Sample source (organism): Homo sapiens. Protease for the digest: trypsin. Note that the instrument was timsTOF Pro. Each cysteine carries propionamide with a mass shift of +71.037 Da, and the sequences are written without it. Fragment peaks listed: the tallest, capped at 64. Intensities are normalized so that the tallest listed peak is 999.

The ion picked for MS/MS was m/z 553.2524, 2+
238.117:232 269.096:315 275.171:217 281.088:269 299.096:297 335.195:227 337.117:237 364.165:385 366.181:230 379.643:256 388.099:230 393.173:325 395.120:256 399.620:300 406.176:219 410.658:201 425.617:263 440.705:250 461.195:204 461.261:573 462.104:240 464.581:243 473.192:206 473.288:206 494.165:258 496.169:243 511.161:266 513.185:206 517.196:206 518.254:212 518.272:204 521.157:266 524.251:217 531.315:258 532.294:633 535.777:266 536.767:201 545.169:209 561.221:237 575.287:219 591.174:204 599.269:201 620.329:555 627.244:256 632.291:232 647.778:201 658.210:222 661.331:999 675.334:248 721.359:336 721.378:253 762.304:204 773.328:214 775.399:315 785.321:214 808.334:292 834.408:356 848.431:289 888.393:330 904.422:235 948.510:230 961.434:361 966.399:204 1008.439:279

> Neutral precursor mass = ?
Neutral mass: 1104.490 Da; formula: (m/z − 1.00728) × 2.

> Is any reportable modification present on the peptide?
Negative.

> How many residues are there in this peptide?
It contains 10 residues.

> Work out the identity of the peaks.
275.171: y2, 532.294: y4, 661.331: y5, 904.422: y7, 961.434: y8, 299.096: b4-H2O, 627.244: b7-H2O

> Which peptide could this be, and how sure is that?
  GSGDQEAWQK - very high

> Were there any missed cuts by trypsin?
The peptide contains none.

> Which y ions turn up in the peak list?
y2, y4, y5, y7 and y8.